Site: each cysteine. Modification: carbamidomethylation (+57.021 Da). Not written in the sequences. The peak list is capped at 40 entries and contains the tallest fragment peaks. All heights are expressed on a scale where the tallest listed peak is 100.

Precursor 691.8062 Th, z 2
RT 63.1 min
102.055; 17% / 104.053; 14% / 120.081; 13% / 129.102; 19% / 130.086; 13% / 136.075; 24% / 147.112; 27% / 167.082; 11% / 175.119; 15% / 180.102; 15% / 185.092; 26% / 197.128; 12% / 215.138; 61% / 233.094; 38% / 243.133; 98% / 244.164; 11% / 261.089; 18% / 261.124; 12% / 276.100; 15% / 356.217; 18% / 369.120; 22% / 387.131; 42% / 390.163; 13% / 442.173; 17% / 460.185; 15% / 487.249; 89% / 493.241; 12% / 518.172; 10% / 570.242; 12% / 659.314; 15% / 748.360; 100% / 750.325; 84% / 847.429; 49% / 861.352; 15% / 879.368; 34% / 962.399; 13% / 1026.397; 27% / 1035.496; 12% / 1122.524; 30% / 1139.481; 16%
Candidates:
1. EMSGMVGGFPGGEK	probable, 90%
Formula: C58H91N15O20S2
Calculated mass: 1381.6006 Da
Matched intensity: 46%
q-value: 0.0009
Residues whose order the peaks leave open: E1-M2, G4-M5, G7-F9, P10-E13
Assigned peaks:
748.360  y8
487.249  y5
847.429  y9
387.131  b4-H2O
233.094  a2
1122.524  y12
147.112  y1
129.102  y1-H2O
261.089  b2
102.055  a1
276.100  int(MSG)
104.053  Imm-M
130.086  y1-NH3
120.081  Imm-F
1035.496  y11
518.172  b5-H2O

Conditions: Sample from Marchantia polymorpha. Recorded for this sample: run type: fraction series; material: thallus with rhizoids; pooled conditions: Tak-1, Tak-2, Mpfer-1, Mpmri-1; extract: strong cation exchange fractionation; fraction: SCX fraction 5. Proteins were subjected to digestion with trypsin. Instrument: Q Exactive Plus; fragmentation: HCD.